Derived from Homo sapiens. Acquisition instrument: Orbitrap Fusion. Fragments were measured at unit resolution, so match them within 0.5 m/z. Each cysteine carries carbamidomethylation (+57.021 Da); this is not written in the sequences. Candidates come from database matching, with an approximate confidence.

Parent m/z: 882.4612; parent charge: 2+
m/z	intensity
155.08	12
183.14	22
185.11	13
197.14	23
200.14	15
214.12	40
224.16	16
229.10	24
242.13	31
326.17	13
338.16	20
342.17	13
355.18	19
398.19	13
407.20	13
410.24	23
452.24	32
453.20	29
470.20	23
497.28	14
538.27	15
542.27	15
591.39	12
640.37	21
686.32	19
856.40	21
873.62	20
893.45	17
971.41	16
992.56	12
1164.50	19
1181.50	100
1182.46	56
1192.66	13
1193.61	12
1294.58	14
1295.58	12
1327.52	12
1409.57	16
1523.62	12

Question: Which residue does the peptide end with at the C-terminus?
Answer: Lysine, written K.

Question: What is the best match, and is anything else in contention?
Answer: QLLDLPLDTDLENEK[Label:13C(6)15N(2)]
Confidence: confident, 99%

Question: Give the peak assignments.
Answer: 155.08 (y1) | 214.12 (a2) | 224.16 (b2-H2O) | 242.13 (b2) | 338.16 (b3-NH3) | 355.18 (b3) | 398.19 (y3) | 452.24 (b4-H2O) | 470.20 (b4) | 591.39 (y10 2+) | 640.37 (y5) | 856.40 (y7) | 873.62 (p-H2O 2+) | 971.41 (y8) | 992.56 (b9-NH3) | 1164.50 (y10-NH3) | 1181.50 (y10) | 1182.46 (y10 isotope) | 1294.58 (y11) | 1295.58 (y11 isotope) | 1409.57 (y12)

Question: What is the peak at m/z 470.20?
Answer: The peak at m/z 470.20 is b4: the first 4 residues (QLLD), charge 1+.

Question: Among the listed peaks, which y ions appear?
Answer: y1, y3, y5, y7, y8, y10, y11 and y12.

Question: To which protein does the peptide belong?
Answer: Centromere/kinetochore protein zw10 homolog (ZW10, O43264), residues 306 to 320.